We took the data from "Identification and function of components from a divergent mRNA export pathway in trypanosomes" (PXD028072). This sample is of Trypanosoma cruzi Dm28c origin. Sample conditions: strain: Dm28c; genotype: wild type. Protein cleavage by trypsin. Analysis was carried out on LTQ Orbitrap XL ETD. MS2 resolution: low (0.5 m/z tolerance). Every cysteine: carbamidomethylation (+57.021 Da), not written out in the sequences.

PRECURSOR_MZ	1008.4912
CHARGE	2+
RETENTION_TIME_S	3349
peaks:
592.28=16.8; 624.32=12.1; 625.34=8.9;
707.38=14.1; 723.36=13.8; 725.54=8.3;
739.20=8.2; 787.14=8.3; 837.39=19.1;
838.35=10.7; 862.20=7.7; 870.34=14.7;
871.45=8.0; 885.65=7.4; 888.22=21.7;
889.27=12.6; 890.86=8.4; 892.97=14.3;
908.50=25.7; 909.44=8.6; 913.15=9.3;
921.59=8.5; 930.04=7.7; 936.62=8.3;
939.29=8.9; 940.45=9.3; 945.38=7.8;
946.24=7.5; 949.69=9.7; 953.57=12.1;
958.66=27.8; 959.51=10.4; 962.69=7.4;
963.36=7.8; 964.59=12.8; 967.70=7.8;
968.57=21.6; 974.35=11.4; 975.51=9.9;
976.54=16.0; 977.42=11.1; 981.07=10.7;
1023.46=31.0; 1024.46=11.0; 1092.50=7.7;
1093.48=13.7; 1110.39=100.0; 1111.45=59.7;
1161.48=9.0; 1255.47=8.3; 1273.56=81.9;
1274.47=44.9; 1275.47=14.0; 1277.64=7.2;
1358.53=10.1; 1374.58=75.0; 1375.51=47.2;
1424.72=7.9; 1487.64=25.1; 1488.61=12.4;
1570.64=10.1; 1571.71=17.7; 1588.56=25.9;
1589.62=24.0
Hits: {"INTVTLTYSDANMFNSPK": 0.99}
Mods: none; Theoretical neutral mass: 2014.9670 Da; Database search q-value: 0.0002; Protein: Eukaryotic translation initiation factor 3 subunit (TCDM_06133, V5BLM5); Position in protein: 238-255
What each peak is: y(5)+ (592.28); y(6)+ (723.36); y(7)+ (837.39); y(8)+ (908.50); y(9)+ (1023.46); y(10)+ (1110.39); y(11)+ (1273.56); y(12)+ (1374.58); y(13)+ (1487.64); b(13)+ (1424.72); b(14)+ (1571.71); y(10)-H2O+ (1092.50); y(10)-NH3+ (1093.48); b(6)-H2O+ (624.32); b(9)-NH3+ (976.54); b(11)-H2O+ (1161.48); y(7)+ M+1 (838.35); y(8)+ M+1 (909.44); b(9)-NH3+ M+1 (977.42); y(9)+ M+1 (1024.46); y(10)+ M+1 (1111.45); y(11)+ M+1 (1274.47); y(12)+ M+1 (1375.51); y(13)+ M+1 (1488.61)